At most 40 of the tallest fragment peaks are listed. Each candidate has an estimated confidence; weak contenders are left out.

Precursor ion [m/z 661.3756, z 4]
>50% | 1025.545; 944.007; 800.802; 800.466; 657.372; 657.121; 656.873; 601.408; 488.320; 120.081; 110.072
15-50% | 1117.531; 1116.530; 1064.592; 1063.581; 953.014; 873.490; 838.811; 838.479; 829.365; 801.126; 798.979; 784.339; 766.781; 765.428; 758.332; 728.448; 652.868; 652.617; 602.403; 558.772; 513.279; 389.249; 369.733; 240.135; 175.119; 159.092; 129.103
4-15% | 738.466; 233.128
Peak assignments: 175.12 (y1), 389.25 (y3), 488.32 (y4), 601.41 (y5), 738.47 (y6), 369.73 (y6^2), 798.98 (y13^2), 728.45 (y18^3), 766.78 (y19^3), 800.47 (y20^3), 838.48 (y21^3), 953.01 (b16^2), 944.01 (b16-18^2), 656.87 (parent-18^4), 657.12 (parent-17^4), 110.07 (imm H), 120.08 (imm F), 657.37 (parent-17^4+i), 800.80 (y20^3+i), 838.81 (y21^3+i)
Possible identities:
1. ENTDFLRGIFISRELLHLVTLR (prob. 0.90)
Monoisotopic mass: 2641.4704 Da | Precursor error: +1.1 ppm | Observed mass: 2641.473 Da | Residues the ladder does not order: F5-I9, F10-L16, T20-L21

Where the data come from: The biological material was derived from Homo sapiens. Frag. method: HCD.